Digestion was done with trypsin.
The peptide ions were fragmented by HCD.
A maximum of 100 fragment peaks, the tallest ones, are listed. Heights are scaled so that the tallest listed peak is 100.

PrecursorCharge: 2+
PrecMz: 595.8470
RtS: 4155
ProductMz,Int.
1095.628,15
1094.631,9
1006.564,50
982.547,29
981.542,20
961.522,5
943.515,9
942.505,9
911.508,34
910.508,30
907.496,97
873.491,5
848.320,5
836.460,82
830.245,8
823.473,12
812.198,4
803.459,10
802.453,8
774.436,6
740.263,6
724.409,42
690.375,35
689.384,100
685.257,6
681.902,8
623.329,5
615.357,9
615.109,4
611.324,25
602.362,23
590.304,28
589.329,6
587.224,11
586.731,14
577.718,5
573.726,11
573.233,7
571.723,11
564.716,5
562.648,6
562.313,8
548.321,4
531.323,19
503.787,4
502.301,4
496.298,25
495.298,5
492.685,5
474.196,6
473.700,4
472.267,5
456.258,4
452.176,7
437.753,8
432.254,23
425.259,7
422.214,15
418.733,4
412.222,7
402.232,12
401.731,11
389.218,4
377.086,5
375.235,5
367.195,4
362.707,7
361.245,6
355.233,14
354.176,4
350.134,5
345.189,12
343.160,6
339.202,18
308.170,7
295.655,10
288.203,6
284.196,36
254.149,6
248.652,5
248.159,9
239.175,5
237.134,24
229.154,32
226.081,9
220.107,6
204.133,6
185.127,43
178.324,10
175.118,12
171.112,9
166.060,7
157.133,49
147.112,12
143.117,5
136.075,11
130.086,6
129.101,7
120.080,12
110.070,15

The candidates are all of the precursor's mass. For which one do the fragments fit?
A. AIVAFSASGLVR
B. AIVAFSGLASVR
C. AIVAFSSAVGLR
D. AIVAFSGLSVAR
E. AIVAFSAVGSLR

Answer: E
Count of matched b and y ions: 14 for A, 14 for B, 14 for C, 14 for D and 16 for E.

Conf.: 0.99
Peak assignments: {"120.080": "F immonium", "143.117": "internal-VA-CO", "157.133": "a2", "171.112": "internal-VA", "175.118": "y1", "185.127": "b2", "284.196": "b3", "288.203": "y2", "355.233": "b4", "375.235": "y3", "418.733": "y8^2+", "432.254": "y4", "502.301": "b5", "503.787": "y10^2+", "531.323": "y5", "589.329": "b6", "602.362": "y6", "836.460": "y8", "907.496": "y9", "1006.564": "y10"}